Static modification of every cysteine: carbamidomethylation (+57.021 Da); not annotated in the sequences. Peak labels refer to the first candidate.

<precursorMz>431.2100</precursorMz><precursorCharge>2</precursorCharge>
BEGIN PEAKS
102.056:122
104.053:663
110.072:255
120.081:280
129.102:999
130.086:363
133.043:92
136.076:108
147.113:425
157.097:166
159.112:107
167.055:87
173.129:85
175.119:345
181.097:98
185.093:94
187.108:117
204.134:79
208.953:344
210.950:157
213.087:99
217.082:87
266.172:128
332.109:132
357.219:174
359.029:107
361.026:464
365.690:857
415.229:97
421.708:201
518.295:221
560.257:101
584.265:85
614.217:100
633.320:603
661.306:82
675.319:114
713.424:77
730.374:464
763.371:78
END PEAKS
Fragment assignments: 147.113 is y1 +K | 518.295 is y6 | 633.320 is y7 +N(deam) | 730.374 is y8 +P | 365.690 is y8++ | 129.102 is y1-H2O | 130.086 is y1-NH3 | 157.097 is int GV | 185.093 is int PN(deam)-CO | 213.087 is int PN(deam) | 104.053 is imm(M)
Proposed peptide: MPN(deam)GSAGVK 99%
Molecular formula: C35H60N10O13S | Calculated mass: 860.4062 Da | Precursor error: -0.9 ppm | Intensity explained: 54% | Backbone bonds with an ion: 4 of 8 | Protein: Heat shock 70 kDa protein 4L (HSPA4L, O95757)

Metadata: The sample material stems from Homo sapiens. Conditions of this sample: material: ejaculated spermatozoa. Proteins were digested with trypsin. Fragmentation | HCD.